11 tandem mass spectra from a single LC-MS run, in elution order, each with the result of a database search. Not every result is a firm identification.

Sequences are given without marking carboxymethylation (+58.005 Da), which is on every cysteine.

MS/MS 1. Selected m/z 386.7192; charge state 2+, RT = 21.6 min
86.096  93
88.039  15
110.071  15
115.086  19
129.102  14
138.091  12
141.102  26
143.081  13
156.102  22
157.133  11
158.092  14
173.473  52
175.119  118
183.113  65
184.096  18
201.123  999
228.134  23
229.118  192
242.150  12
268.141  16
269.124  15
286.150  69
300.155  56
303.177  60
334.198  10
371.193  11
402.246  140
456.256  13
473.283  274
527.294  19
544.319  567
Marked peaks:
- imm L/I, 86.096
- a(1), 88.039
- internal-AA-CO, 115.086
- internal-AA, 143.081
- y(1)-NH3, 158.092
- y(1), 175.119
- a(2), 201.123
- internal-VQ, 228.134
- b(2), 229.118
- internal-AAV, 242.150
- y(2)-NH3, 286.150
- b(3), 300.155
- y(2), 303.177
- b(4), 371.193
- y(3), 402.246
- y(4)-NH3, 456.256
- y(4), 473.283
- y(5)-NH3, 527.294
- y(5), 544.319
Peptide call: DLAAVQR
Confidence: almost certain
Molecular formula: C32H57N11O11
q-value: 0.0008

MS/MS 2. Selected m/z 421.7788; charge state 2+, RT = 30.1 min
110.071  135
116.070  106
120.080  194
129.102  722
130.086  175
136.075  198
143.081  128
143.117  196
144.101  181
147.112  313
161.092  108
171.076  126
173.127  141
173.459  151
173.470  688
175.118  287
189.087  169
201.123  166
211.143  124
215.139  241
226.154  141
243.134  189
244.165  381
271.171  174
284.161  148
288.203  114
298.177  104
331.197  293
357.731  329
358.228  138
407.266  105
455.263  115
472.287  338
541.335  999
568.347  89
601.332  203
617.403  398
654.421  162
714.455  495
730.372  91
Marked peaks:
- imm F, 120.080
- y(1)-H2O, 129.102
- y(1)-NH3, 130.086
- y(1), 147.112
- b(2), 226.154
- y(6)++, 357.731
- y(3), 407.266
- internal-PPIF, 455.263
- internal-PPIFL, 568.347
- y(5), 617.403
- y(6), 714.455
Peptide call: KPPIFLK
Confidence: about even
Next best: KPPLFLK - less likely
The I/L forms fit the peaks equally well.

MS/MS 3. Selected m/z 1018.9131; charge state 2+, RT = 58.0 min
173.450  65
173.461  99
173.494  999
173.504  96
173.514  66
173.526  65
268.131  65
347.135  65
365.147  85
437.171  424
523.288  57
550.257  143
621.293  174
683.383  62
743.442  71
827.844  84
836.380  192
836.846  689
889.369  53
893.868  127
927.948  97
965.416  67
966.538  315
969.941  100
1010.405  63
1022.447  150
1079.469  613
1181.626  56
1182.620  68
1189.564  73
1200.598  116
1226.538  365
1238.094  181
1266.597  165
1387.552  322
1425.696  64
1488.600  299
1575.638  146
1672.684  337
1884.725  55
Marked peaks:
- b(3)-H2O, 347.135
- b(3), 365.147
- y(3), 437.171
- y(4), 550.257
- y(5), 621.293
- y(15)-H2O++, 827.844
- y(7), 836.380
- y(15)++, 836.846
- y(16)++, 893.868
- prec-NH3++, 1010.405
- y(9), 1022.447
- y(10), 1079.469
- y(11), 1226.538
- y(12), 1387.552
- y(13), 1488.600
- y(14), 1575.638
- y(15), 1672.684
Peptide call: YSNPSTCFGGESQAICEK
Confidence: almost certain
Molecular formula: C84H125N21O34S2
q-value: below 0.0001

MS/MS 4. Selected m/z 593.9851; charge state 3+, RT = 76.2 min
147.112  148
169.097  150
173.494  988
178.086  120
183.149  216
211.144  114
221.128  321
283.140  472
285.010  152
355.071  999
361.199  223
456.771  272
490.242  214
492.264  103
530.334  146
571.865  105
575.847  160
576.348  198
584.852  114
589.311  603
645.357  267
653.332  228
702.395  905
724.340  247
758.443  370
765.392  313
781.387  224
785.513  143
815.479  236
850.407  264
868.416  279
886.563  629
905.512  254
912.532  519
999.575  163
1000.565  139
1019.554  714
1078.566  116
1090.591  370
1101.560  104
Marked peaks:
- y(2), 361.199
- y(7)++, 456.771
- y(3), 490.242
- y(4), 589.311
- b(6), 653.332
- y(5), 702.395
- b(7), 781.387
- y(6), 815.479
- b(8)-H2O, 850.407
- b(8), 868.416
- y(7), 912.532
Peptide call: VEHSSLQSPILVEWR
Confidence: almost certain
Molecular formula: C80H126N22O24
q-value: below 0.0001

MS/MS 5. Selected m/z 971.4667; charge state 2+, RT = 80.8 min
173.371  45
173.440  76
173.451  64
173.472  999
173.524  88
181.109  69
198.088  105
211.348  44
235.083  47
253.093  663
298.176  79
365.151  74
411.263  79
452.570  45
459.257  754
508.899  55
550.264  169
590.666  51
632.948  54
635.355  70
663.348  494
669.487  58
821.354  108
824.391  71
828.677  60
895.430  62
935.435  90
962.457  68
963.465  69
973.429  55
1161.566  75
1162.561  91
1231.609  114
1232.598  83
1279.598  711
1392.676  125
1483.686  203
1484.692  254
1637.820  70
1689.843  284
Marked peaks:
- b(2)-H2O, 235.083
- b(2), 253.093
- internal-PSL, 298.176
- internal-PSLL, 411.263
- y(5), 459.257
- b(5), 550.264
- a(6), 635.355
- b(6), 663.348
- prec-H2O++, 962.457
- y(12), 1279.598
- y(13), 1392.676
- b(13), 1483.686
- b(13) isotope, 1484.692
- y(16), 1689.843
Peptide call: HDPSLLPWTASYDPGSAK
Confidence: highly likely
Molecular formula: C88H128N22O28
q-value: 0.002

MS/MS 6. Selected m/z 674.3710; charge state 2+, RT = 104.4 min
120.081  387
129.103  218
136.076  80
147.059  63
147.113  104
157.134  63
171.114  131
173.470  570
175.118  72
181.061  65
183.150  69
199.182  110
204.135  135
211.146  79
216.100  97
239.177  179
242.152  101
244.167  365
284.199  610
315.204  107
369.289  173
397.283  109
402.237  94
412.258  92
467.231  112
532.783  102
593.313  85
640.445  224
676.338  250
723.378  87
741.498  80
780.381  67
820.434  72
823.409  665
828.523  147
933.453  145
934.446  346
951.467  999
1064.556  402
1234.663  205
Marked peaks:
- imm F, 120.081
- y(1)-H2O, 129.103
- y(1), 147.113
- b(2), 171.114
- internal-IQ, 242.152
- y(2), 244.167
- b(3), 284.199
- y(3), 315.204
- a(4), 369.289
- b(4), 397.283
- y(4), 402.237
- internal-GLIQ, 412.258
- y(8)-H2O++, 467.231
- y(9)++, 532.783
- y(6), 676.338
- y(7), 823.409
- y(8)-H2O, 933.453
- y(8)-NH3, 934.446
- y(8), 951.467
- y(9), 1064.556
- y(11), 1234.663
Peptide call: IGLIQFCLSAPK
Confidence: almost certain
Molecular formula: C62H102N14O17S
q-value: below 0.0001

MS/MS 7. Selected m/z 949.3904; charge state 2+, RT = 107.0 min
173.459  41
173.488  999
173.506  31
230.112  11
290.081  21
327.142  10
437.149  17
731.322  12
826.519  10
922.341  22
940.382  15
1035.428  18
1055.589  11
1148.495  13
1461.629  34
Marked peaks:
- b(2), 290.081
- y(3), 327.142
- b(3), 437.149
- y(13)++, 731.322
- y(8), 922.341
- prec-H2O++, 940.382
- y(9), 1035.428
- y(10), 1148.495
- y(13), 1461.629
Peptide call: QCFPSELLDACTFHGN
Confidence: highly likely
Molecular formula: C81H116N20O29S2
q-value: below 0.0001

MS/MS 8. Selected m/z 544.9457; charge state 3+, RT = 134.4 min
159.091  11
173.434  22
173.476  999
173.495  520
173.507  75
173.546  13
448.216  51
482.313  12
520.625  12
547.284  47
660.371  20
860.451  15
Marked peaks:
- imm W, 159.091
- y(4), 448.216
- y(5), 547.284
- y(6), 660.371
- y(8), 860.451
Peptide call: SEWGSLLAELVSEGR
Confidence: highly likely
Molecular formula: C71H113N19O25
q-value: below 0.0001

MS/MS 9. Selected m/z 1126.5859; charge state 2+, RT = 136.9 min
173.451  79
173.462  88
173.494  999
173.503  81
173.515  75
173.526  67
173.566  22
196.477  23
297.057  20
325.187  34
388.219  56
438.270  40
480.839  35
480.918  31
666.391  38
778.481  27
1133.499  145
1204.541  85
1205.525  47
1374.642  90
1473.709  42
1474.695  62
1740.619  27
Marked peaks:
- internal-PIN, 325.187
- y(4), 388.219
- internal-LPIN, 438.270
- y(10), 1133.499
- y(11), 1204.541
- y(13), 1374.642
- y(14), 1473.709
Peptide call: LDLPINLVGLAPLCENMPSGK
Confidence: highly likely
Molecular formula: C99H166N24O31S2
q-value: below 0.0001

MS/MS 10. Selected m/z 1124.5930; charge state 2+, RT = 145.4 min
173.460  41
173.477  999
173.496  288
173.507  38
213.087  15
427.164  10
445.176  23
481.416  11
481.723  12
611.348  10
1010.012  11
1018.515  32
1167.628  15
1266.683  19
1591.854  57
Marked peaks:
- y(5), 611.348
- y(18)-NH3++, 1010.012
- y(18)++, 1018.515
- y(10), 1167.628
- y(11), 1266.683
- y(14), 1591.854
Peptide call: LVPDMTPEVVSEQVISYLTK
Confidence: highly likely
Molecular formula: C101H166N22O33S
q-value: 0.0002

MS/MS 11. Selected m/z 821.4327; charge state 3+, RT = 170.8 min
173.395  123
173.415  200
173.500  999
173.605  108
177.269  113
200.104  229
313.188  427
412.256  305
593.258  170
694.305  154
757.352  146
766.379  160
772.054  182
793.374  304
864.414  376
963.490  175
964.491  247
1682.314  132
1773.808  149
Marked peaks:
- b(2), 200.104
- b(3), 313.188
- b(4), 412.256
- y(5), 593.258
- y(6), 694.305
- y(7), 793.374
- y(8), 864.414
- y(9), 963.490
Peptide call: AQLVPLSASVSVEFAVAVTDCVAK
Confidence: highly likely
Molecular formula: C109H180N26O36S
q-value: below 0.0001

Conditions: The sample was taken from Sus scrofa. Conditions of this sample: material: vocal fold; treatment: native (not decellularized). The protease here was trypsin. Tandem mass spectra were obtained on Orbitrap Fusion.